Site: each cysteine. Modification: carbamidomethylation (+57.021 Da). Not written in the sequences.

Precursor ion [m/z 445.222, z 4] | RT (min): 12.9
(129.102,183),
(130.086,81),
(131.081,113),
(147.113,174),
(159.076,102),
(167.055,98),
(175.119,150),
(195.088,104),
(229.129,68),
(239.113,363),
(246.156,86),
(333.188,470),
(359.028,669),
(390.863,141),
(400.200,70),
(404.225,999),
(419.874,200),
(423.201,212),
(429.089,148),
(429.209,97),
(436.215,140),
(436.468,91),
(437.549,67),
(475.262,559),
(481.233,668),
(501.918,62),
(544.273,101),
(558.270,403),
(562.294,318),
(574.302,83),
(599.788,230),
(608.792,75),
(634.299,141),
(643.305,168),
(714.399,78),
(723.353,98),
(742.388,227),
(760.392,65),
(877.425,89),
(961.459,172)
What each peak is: 175.12 (y(1)) | 246.16 (y(2)) | 333.19 (y(3)) | 404.23 (y(4)) | 475.26 (y(5)) | 562.29 (y(6)) | 239.11 (b(2)) | 961.46 (b(9)) | 481.23 (b(9)(2+)) | 558.27 (b(11)(2+)) | 608.79 (b(12)(2+)) | 723.35 (b(15)(2+)) | 229.13 (y(2)-NH3) | 429.21 (y(10)-NH3(2+)) | 599.79 (b(12)-H2O(2+)) | 643.31 (b(13)-H2O(2+)) | 131.08 (internal-GT-CO) | 159.08 (internal-GT)
Match: THHRVESGGPGTSAASAR
Posterior probability: 0.99
Alternatives: -
Chemical formula: C71H116N28O26
Calculated mass: 1776.8616 Da
Backbone bonds with an ion: 9 of 17
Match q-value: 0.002
Protein match: Multiple myeloma tumor-associated protein 2 (MMTAG2, Q9BU76)
Species: Homo sapiens
Neutral mass: 1776.859 Da
Termini: one end was not made by the enzyme

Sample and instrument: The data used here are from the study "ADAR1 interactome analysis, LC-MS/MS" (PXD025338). Sample from Homo sapiens. Recorded for this sample: strain: HEK-293T; material: cells. Digestion was done with trypsin. How were the spectra acquired? On Q Exactive, using HCD.